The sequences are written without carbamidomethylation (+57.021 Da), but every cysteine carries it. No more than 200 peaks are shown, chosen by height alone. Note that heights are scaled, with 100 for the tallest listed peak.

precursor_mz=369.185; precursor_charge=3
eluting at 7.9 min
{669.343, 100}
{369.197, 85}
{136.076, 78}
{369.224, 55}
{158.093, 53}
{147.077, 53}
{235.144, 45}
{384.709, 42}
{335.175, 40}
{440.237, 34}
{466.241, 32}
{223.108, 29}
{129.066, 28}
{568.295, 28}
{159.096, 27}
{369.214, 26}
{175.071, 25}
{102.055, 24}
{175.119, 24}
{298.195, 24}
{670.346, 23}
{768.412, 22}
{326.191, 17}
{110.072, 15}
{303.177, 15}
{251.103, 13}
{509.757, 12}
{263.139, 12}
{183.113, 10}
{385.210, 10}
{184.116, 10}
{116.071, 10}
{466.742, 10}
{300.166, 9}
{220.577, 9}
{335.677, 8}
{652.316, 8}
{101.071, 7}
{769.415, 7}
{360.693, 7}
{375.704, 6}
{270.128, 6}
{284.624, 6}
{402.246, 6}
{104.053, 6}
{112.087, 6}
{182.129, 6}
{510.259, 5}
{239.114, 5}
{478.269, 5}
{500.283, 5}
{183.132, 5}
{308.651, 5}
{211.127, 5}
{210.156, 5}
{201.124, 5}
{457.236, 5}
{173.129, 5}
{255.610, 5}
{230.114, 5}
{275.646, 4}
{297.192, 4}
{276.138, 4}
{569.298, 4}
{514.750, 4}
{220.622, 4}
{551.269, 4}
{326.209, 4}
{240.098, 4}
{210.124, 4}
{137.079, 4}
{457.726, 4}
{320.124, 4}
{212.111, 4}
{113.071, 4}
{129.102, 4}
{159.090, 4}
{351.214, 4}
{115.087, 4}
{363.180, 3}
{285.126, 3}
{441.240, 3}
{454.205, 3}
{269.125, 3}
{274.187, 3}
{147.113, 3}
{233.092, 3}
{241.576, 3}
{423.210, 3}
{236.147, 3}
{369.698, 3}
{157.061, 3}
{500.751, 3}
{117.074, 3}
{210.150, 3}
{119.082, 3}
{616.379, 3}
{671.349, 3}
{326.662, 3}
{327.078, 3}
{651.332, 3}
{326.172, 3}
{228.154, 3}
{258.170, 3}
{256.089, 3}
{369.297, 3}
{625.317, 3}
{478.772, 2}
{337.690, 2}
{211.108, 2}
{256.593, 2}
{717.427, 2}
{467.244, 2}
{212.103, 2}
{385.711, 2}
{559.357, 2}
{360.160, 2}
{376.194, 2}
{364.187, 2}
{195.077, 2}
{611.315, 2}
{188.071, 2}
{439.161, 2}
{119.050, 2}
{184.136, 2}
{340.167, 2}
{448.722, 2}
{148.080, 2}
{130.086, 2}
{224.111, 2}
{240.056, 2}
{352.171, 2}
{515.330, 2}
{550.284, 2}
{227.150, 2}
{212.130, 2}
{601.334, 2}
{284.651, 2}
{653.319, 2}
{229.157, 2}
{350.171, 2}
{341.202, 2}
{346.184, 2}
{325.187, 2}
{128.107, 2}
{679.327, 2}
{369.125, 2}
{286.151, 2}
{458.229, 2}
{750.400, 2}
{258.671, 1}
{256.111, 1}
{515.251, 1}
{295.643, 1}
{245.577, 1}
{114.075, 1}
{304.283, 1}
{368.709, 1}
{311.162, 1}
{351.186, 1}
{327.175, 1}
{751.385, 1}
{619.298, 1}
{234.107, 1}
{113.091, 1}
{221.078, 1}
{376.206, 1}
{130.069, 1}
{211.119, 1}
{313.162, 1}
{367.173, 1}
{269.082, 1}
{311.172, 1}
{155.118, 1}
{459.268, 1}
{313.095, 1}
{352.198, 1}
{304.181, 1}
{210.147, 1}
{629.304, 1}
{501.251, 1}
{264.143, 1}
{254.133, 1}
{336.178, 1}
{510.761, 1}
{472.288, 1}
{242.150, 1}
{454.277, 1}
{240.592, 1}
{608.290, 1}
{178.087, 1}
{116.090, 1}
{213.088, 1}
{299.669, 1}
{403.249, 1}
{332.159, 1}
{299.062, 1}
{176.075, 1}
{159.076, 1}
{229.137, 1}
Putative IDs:
* SSYVTQHQR - 0.99
Chemical formula: C46H72N16O16 | Matched intensity: 60% | Cleavages seen: 8 of 8 | Source protein: Zinc finger protein 519 (ZNF519, Q8TB69)
Fragment annotation: imm. Q at 101.071; imm. H at 110.072; imm. R-NH3 at 112.087; imm. R-NH3+i at 113.091; imm. Y at 136.076; imm. Y+i at 137.079; a2 at 147.077; a2+i at 148.080; b2-H2O at 157.061; y1-NH3 at 158.093; internal VT-CO at 173.129; b2 at 175.071; y1 at 175.119; b2+i at 176.075; internal VT-H2O at 183.113; internal VT at 201.124; internal TQ-H2O at 212.103; y3-NH3^2 at 212.111; y3^2 at 220.622; internal SY-CO at 223.108; internal SY-CO+i at 224.111; internal TQ at 230.114; internal SY-H2O at 233.092; internal YV-CO at 235.144; internal YV-CO+i at 236.147; internal SY at 251.103; internal YV at 263.139; internal YV+i at 264.143; y4-NH3^2 at 276.138; y4^2 at 284.651; y2-NH3 at 286.151; y2 at 303.177; y2+i at 304.181; y7^3 at 311.162; b3-H2O at 320.124; y5-H2O^2 at 326.172; y5-NH3^2 at 326.662; internal SYV-H2O at 332.159; y5^2 at 335.175; y5^2+i at 335.677; y5^2+2i at 336.178; internal SYV at 350.171; parent-H2O^3 at 363.180; internal YVT at 364.187; internal TQH at 367.173; y6-H2O^2 at 375.704; y6-NH3^2 at 376.194; y6-H2O^2+i at 376.206; y6^2 at 384.709; y6^2+i at 385.210; y6^2+2i at 385.711; y3-NH3 at 423.210; y3 at 440.237; y3+i at 441.240; y7-H2O^2 at 457.236; y7-NH3^2 at 457.726; y7-NH3^2+i at 458.229; y7^2 at 466.241; y7^2+i at 466.742; y7^2+2i at 467.244; y8-H2O^2 at 500.751; y8-H2O^2+i at 501.251; y8^2 at 509.757; y8^2+i at 510.259; y8^2+2i at 510.761; y4-H2O at 550.284; y4-NH3 at 551.269; y4 at 568.295; y4+i at 569.298; y5-H2O at 651.332; y5-NH3 at 652.316; y5-NH3+i at 653.319; y5 at 669.343; y5+i at 670.346; y5+2i at 671.349; y6-H2O at 750.400; y6-NH3 at 751.385; y6 at 768.412; y6+i at 769.415

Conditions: The sample was sourced from Homo sapiens. Recorded for this sample: strain: U2OS; material: cells; method: Q Exactive HF; fraction: F2. Protein digestion was performed with trypsin. Fragmentation: HCD.